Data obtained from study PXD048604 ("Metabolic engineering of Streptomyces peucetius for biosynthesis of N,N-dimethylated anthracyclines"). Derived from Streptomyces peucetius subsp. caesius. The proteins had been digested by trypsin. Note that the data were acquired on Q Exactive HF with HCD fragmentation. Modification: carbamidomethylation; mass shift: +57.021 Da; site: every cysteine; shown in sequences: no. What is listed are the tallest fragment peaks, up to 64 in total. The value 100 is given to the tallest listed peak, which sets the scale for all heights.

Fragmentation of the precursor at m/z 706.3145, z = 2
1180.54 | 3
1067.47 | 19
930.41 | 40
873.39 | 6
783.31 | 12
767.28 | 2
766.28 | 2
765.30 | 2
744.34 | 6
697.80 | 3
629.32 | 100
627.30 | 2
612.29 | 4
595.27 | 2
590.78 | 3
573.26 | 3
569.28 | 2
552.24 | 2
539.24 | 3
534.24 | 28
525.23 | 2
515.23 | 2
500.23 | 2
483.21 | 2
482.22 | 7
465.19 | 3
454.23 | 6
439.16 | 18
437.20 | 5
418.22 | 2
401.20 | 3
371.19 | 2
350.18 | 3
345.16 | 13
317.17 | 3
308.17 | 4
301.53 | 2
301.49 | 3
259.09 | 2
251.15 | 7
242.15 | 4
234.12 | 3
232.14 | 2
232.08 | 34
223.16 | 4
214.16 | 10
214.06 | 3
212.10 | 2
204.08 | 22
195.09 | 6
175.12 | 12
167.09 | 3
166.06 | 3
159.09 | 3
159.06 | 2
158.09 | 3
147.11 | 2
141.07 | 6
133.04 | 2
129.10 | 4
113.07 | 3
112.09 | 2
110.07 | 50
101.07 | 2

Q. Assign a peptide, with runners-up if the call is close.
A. {"CAIHGEDPNWGR": "98%"}

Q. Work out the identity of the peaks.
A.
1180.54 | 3 [y10]
1067.47 | 19 [y9]
930.41 | 40 [y8]
873.39 | 6 [y7]
783.31 | 12 [b7]
767.28 | 2 [?]
766.28 | 2 [?]
765.30 | 2 [b7-H2O]
744.34 | 6 [y6]
697.80 | 3 [p-NH3^2]
629.32 | 100 [y5]
627.30 | 2 [?]
612.29 | 4 [y5-NH3]
595.27 | 2 [?]
590.78 | 3 [y10^2]
573.26 | 3 [?]
569.28 | 2 [?]
552.24 | 2 [?]
539.24 | 3 [b5]
534.24 | 28 [y9^2]
525.23 | 2 [y9-H2O^2]
515.23 | 2 [y4-NH3]
500.23 | 2 [?]
483.21 | 2 [?]
482.22 | 7 [b4]
465.19 | 3 [?]
454.23 | 6 [a4]
439.16 | 18 [int(HGED)]
437.20 | 5 [y7^2]
418.22 | 2 [y3]
401.20 | 3 [y3-NH3]
371.19 | 2 [?]
350.18 | 3 [?]
345.16 | 13 [b3]
317.17 | 3 [a3]
308.17 | 4 [int(IHG)]
301.53 | 2 [?]
301.49 | 3 [?]
259.09 | 2 [?]
251.15 | 7 [int(IH)]
242.15 | 4 [?]
234.12 | 3 [?]
232.14 | 2 [y2]
232.08 | 34 [b2]
223.16 | 4 [int(IH-CO)]
214.16 | 10 [?]
214.06 | 3 [b2-H2O]
212.10 | 2 [int(PN)]
204.08 | 22 [a2]
195.09 | 6 [int(HG)]
175.12 | 12 [y1]
167.09 | 3 [int(HG-CO)]
166.06 | 3 [?]
159.09 | 3 [Imm-W]
159.06 | 2 [?]
158.09 | 3 [y1-NH3]
147.11 | 2 [?]
141.07 | 6 [?]
133.04 | 2 [a1]
129.10 | 4 [?]
113.07 | 3 [?]
112.09 | 2 [Imm-R-NH3]
110.07 | 50 [Imm-H]
101.07 | 2 [?]